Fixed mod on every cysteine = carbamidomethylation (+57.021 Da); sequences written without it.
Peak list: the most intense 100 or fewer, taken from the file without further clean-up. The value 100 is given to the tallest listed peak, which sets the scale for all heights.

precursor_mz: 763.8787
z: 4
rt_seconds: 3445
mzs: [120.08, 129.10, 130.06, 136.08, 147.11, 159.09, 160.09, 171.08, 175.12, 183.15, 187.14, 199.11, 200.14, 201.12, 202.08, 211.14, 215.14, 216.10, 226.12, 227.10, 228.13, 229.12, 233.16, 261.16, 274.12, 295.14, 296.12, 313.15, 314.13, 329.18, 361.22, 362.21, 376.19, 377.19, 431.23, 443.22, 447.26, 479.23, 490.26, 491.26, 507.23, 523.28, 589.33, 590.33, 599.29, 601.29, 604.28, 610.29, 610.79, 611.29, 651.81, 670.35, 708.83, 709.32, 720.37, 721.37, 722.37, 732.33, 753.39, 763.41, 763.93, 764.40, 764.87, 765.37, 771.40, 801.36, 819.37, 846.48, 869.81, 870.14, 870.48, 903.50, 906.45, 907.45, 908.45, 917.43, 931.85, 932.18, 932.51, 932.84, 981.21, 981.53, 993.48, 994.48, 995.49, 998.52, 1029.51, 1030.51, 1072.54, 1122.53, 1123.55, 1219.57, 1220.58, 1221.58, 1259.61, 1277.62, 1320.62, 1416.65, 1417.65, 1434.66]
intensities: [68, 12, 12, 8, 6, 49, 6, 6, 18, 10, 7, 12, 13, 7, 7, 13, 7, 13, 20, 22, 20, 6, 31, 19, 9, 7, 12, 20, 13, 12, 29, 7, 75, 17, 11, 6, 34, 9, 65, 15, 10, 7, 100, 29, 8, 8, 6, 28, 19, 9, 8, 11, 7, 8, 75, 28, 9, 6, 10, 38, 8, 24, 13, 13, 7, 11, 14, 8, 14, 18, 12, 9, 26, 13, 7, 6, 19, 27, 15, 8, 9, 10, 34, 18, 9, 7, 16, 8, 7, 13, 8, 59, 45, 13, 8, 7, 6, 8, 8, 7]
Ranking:
* FLDMPQSPLFTLNLNTPESWMVESVR with an M+1 precursor: fairly confident
Mods: none | Elemental formula: C138H211N33O41S2 | Share of listed intensity explained: 77% | Bonds covered: 19 of 25 | Taxon: Homo sapiens | Observed mass: 3051.486 Da (M+1 peak)
Peak labels: 120.08 -> immonium F | 159.09 -> immonium W | 160.09 -> immonium W iso1 | 175.12 -> y1 | 183.15 -> int(PL-CO) | 187.14 -> int(TL-CO) | 199.11 -> int(TP) | 200.14 -> int(LN-CO) | 201.12 -> int(LD-CO) | 211.14 -> int(PL) | 215.14 -> int(TL) | 216.10 -> int(QS) | 226.12 -> int(PQ) | 227.10 -> int(PE) | 228.13 -> int(LN) | 229.12 -> int(LD) | 233.16 -> a2 | 261.16 -> b2 | 274.12 -> int(SW) | 295.14 -> int(PQS-H2O) | 296.12 -> int(PES-H2O) | 313.15 -> int(PQS) | 314.13 -> int(PES) | 329.18 -> int(TLN) | 361.22 -> y3 | 376.19 -> b3 | 377.19 -> b3 iso1 | 443.22 -> int(NLNT) | 479.23 -> a4 | 490.26 -> y4 | 491.26 -> y4 iso1 | 507.23 -> b4 | 523.28 -> int(PQSPL) | 589.33 -> y5 | 590.33 -> y5 iso1 | 601.29 -> y10-H2O(2+) | 604.28 -> b5 | 610.29 -> y10(2+) | 610.79 -> y10(2+) iso1 | 611.29 -> y10(2+) iso2 | 651.81 -> y11-H2O(2+) | 670.35 -> int(PQSPLF) | 708.83 -> y12-H2O(2+) | 709.32 -> y12-NH3(2+) | 720.37 -> y6 | 721.37 -> y6 iso1 | 722.37 -> y6 iso2 | 732.33 -> b6 | 801.36 -> b7-H2O | 819.37 -> b7 | 906.45 -> y7 | 907.45 -> y7 iso1 | 908.45 -> y7 iso2 | 993.48 -> y8 | 994.48 -> y8 iso1 | 995.49 -> y8 iso2 | 1029.51 -> b9 | 1030.51 -> b9 iso1 | 1122.53 -> y9 | 1219.57 -> y10 | 1220.58 -> y10 iso1 | 1221.58 -> y10 iso2 | 1259.61 -> b11-H2O | 1277.62 -> b11 | 1320.62 -> y11 | 1416.65 -> y12-H2O | 1417.65 -> y12-NH3 | 1434.66 -> y12

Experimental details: The sample is from Homo sapiens. Digestion: trypsin. Fragmentation | HCD.